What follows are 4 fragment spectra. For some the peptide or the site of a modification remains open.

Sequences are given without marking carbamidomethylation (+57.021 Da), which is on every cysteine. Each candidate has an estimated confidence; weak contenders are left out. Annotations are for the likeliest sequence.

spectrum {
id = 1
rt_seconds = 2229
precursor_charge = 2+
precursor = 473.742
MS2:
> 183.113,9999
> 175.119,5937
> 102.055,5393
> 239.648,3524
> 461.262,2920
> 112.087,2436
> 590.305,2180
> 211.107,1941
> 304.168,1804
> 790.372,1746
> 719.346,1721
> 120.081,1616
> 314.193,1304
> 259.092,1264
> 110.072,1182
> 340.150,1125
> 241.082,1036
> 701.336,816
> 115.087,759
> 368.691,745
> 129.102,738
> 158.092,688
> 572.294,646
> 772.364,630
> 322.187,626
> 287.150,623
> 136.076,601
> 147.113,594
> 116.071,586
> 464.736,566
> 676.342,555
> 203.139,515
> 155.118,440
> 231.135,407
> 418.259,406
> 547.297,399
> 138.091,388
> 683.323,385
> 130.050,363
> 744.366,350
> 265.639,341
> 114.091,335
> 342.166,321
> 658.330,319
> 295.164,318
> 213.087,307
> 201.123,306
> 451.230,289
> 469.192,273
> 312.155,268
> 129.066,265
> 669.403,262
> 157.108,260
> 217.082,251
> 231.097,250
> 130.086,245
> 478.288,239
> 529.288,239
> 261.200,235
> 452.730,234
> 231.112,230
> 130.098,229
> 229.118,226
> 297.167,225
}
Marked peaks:
- y1, 175.119
- y3, 478.288
- y4^2, 304.168
- y5^2, 368.691
- b2, 211.107
- b3, 340.150
- b4, 469.192
- b6, 772.364
- y1-H2O, 157.108
- y1-NH3, 158.092
- y2-NH3, 314.193
- y3-NH3, 461.262
- y4-NH3, 590.305
- y4-H2O^2, 295.164
- y5-NH3, 719.346
- a2, 183.113
- a3, 312.155
- a6, 744.366
- prec-H2O^2, 464.736
- int VE-CO, 201.123
- int VE, 229.118
- int EE-CO, 231.097
- int EE-H2O, 241.082
- int EE, 259.092
- immonium E, 102.055
- immonium R-NH3, 112.087
- immonium F, 120.081
First choice: [Gln->pyro-Glu]-QVEEFRR - 85%; alternatively something unlisted - 15%
Modifications: cyclisation to pyroglutamate on the N-terminus
Monoisotopic mass: 945.4668 Da
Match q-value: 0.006

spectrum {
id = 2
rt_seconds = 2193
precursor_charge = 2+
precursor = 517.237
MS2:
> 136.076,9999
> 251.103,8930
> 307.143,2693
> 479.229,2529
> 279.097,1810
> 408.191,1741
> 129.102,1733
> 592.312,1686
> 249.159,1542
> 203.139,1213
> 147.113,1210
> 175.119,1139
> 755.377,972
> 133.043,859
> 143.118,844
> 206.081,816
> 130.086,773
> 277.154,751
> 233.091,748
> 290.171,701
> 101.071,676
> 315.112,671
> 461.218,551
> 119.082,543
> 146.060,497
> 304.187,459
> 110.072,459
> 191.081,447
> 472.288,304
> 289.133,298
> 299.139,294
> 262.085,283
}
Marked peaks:
- y1, 147.113
- y2, 307.143
- y3, 408.191
- y4, 479.229
- y5, 592.312
- y6, 755.377
- b2, 279.097
- y1-H2O, 129.102
- y1-NH3, 130.086
- y2-H2O, 289.133
- y4-H2O, 461.218
- a2, 251.103
- int YI-CO, 249.159
- int TC, 262.085
- int YI, 277.154
- immonium C(cam), 133.043
- immonium Y, 136.076
First choice: DYYIATCK - 99%
Modifications: only the fixed ones
Monoisotopic mass: 1032.4586 Da
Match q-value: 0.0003

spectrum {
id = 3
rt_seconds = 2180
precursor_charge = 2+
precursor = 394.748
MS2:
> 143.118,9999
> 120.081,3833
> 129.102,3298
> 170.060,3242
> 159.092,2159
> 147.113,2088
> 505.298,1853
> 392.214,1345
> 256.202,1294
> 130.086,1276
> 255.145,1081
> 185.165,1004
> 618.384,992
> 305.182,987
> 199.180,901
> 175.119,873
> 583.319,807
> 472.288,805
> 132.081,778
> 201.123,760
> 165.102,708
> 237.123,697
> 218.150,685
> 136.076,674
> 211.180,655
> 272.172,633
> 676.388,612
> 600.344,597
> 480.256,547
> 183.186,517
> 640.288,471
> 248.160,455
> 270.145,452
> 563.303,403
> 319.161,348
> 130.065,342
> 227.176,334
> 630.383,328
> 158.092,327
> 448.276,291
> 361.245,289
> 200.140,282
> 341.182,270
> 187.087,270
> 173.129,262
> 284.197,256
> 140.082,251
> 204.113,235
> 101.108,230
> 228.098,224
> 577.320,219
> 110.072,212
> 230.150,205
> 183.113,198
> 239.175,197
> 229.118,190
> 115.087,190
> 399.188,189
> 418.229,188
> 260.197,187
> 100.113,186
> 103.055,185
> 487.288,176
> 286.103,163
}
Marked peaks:
- y1, 147.113
- y3, 305.182
- y4, 392.214
- y5, 505.298
- y6, 618.384
- b3, 284.197
- y1-H2O, 129.102
- y1-NH3, 130.086
- y5-H2O, 487.288
- a2, 143.118
- a3, 256.202
- immonium K, 101.108
First choice: GLLLSASK - 75%; alternatively GLLLSSAK - 5%; alternatively something unlisted - 20%
These differ by one swap of neighbours.
Another precursor seems to contribute: ILDSTLK/2 at m/z 395.24, with b2 227.176, y2 260.197, y3 361.245, y4 448.276, y5 563.303, y6 676.388

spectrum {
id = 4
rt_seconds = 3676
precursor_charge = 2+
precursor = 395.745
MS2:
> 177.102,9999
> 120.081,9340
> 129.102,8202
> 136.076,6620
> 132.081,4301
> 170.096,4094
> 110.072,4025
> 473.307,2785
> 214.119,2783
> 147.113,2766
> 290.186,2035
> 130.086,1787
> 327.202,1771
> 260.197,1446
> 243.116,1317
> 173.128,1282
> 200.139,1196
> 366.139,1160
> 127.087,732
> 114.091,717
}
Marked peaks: no ion series assigned
First choice: no peptide assigned

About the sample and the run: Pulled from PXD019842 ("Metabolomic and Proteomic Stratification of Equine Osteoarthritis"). The sample analysed here came from Equus caballus. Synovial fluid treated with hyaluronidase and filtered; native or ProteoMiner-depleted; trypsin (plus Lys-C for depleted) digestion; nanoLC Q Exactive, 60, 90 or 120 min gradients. For digestion, trypsin was used. Instrument | Q Exactive.